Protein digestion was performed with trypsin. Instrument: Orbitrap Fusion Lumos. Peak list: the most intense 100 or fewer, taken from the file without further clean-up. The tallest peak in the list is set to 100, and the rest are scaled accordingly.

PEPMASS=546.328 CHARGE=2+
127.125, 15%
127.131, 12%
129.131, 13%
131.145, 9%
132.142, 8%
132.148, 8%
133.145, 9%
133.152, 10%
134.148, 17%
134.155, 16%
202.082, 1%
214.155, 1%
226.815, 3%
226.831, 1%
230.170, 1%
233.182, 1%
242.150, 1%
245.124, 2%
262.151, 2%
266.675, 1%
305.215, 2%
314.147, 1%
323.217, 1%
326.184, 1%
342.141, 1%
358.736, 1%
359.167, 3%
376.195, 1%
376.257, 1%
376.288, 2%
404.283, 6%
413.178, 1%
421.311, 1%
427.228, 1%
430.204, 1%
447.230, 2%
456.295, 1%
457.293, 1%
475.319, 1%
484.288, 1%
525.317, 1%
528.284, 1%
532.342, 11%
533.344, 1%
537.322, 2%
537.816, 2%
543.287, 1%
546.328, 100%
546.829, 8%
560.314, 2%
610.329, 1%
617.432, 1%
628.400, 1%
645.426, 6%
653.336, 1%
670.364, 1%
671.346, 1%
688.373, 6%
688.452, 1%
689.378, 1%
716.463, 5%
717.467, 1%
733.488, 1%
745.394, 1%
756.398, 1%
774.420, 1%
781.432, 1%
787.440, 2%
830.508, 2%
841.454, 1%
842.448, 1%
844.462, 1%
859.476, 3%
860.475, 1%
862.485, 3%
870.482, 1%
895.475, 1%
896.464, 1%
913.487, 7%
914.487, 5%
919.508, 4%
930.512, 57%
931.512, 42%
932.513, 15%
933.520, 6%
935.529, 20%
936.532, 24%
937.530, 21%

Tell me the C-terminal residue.
Arginine, R.

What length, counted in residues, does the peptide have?
Its length is 7 residues.

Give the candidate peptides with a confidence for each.
* (tmtpro)-VQIANSR 0.99

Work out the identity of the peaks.
127.125: reporter ion
127.131: reporter ion
129.131: reporter ion
131.145: reporter ion
132.142: reporter ion
132.148: reporter ion
133.145: reporter ion
133.152: reporter ion
134.148: reporter ion
134.155: reporter ion
245.124: y_2-NH3+
262.151: y_2+
305.215: cleaved tag
359.167: y_3-NH3+
376.195: y_3+
376.288: a_1+
404.283: b_1+
427.228: int. QIAN
430.204: y_4-NH3+
447.230: y_4+
532.342: b_2+
533.344: b_2+ isotope
537.322: precursor-H2O++
537.816: precursor-NH3++
543.287: y_5-NH3+
546.328: precursor++
546.829: precursor++ isotope
560.314: y_5+
617.432: a_3+
628.400: b_3-NH3+
645.426: b_3+
670.364: y_6-H2O+
671.346: y_6-NH3+
688.373: y_6+
689.378: y_6+ isotope
716.463: b_4+
717.467: b_4+ isotope
830.508: b_5+